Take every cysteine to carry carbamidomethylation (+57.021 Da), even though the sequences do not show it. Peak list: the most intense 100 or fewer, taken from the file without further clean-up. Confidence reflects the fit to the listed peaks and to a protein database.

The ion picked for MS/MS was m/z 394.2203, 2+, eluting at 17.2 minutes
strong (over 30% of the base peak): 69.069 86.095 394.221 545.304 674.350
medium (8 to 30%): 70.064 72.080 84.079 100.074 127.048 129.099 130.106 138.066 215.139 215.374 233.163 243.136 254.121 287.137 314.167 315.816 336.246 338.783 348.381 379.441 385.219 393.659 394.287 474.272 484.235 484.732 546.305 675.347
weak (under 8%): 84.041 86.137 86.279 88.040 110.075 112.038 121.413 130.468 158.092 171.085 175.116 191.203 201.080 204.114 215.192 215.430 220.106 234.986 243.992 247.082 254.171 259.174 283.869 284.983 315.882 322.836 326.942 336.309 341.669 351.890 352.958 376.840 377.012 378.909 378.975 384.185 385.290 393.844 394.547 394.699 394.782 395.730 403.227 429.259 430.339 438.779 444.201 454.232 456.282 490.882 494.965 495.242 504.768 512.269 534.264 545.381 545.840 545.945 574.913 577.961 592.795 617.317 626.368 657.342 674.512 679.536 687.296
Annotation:
mz,ion
175.116,y_1
403.227,y_3
474.272,y_4
545.304,y_5
674.350,y_6
243.136,b_2
314.167,b_3
158.092,y_1-NH3
287.137,y_2-NH3
215.139,a_2
385.219,parent-H2O(2+)
394.221,parent(2+)
72.080,imm(V)
86.095,imm(L/I)
675.347,y_6 13C
Proposed sequence: IEAAVER - 0.90
Mods: none; Formula: C33H58N10O12; Monoisotopic mass: 786.4236 Da; Precursor mass error: +3.1 ppm; Bonds covered: 5 of 6; Organism: Haloferax mediterranei; Order taken from the database: V5-E6

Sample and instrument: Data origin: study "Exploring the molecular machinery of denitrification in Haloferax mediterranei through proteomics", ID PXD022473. The sample derives from Haloferax mediterranei ATCC 33500. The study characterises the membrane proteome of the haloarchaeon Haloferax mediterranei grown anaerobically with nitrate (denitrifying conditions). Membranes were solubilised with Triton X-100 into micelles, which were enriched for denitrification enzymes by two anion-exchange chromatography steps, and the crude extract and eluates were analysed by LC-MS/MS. Sample conditions: strain: R-4 (ATCC 33500); material: membrane fraction (detergent micelles); genotype: wild type; treatment: anaerobic with 50 mM nitrate (denitrifying); time: 6 days anaerobic incubation; medium: 20% salt water with 0.5% yeast extract; extract: Triton X-100 solubilised membrane proteins; method: reversed-phase peptide LC, positive ESI QTOF, Auto MS/MS. Proteolytic enzyme: trypsin. Precursors were fragmented using CID.